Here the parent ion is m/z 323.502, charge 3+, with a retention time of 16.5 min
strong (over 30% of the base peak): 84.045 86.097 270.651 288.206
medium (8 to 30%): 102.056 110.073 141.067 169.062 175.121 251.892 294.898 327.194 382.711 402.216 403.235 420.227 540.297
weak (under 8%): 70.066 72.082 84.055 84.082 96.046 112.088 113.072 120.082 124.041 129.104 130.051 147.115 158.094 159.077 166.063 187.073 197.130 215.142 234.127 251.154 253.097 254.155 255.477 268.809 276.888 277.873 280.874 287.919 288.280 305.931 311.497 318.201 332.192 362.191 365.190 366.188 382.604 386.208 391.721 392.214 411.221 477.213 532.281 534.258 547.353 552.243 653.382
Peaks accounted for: 84.045 (immonium E-H2O), 86.097 (immonium L/I), 102.056 (a1), 110.073 (immonium H), 112.088 (immonium R-NH3), 158.094 (y1-NH3), 159.077 (a2), 169.062 (b2-H2O), 175.121 (y1), 187.073 (b2), 251.154 (int LH), 253.097 (int HD), 270.651 (y4^2), 288.206 (y2), 327.194 (y5^2), 382.711 (y6-H2O^2), 386.208 (y3-NH3), 403.235 (y3), 411.221 (y7-H2O^2), 420.227 (y7^2), 540.297 (y4), 653.382 (y5)
Possible identities:
1. EGELHDLR	almost certain
PTMs: none
Molecular formula: C40H65N13O15
Calculated monoisotopic mass: 967.4723 Da
Matched intensity: 73%
Bonds covered: 7 of 7
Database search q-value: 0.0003
From protein: Prelamin-A/C (LMNA, P02545)
Protein positions: 159-166
Measured neutral mass: 967.484 Da
Specificity: one end was not made by the enzyme

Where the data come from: Taxon: Homo sapiens. The peptides result from digestion with trypsin. Acquisition details: instrument Q Exactive, fragmentation HCD.